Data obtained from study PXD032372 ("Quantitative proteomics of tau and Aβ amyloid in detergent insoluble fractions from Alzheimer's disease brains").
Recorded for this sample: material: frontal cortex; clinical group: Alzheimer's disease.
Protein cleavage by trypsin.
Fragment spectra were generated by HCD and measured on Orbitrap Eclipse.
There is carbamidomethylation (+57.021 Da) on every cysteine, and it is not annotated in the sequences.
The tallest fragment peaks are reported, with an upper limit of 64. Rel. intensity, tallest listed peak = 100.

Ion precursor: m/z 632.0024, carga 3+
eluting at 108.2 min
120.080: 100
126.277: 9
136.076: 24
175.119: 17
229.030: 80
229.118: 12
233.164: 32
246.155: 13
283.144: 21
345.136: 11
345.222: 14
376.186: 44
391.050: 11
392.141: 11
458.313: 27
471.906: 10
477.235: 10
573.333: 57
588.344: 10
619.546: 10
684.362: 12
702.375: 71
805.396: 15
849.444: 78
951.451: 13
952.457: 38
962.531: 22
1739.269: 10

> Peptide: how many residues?
Peptide length = 17 residues.

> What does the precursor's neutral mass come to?
That works out to 1892.985 Da: (m/z − 1.00728) × 3.

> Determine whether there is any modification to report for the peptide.
No, none to report.

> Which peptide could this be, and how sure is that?
  IFDLVTGGELFEDIVAR 98%

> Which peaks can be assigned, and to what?
y1 at 175.119, y2 at 246.155, y3 at 345.222, y4 at 458.313, y5 at 573.333, y6 at 702.375, y7 at 849.444, y8 at 962.531, b3 at 376.186, b5 at 588.344, y6-18 at 684.362, a2 at 233.164, internal-DL at 229.118, internal-FED at 392.141, immonium F at 120.080

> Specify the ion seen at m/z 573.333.
That peak, m/z 573.333, is y5: the last 5 residues (DIVAR), charge 1+.

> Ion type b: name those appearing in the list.
b3 and b5.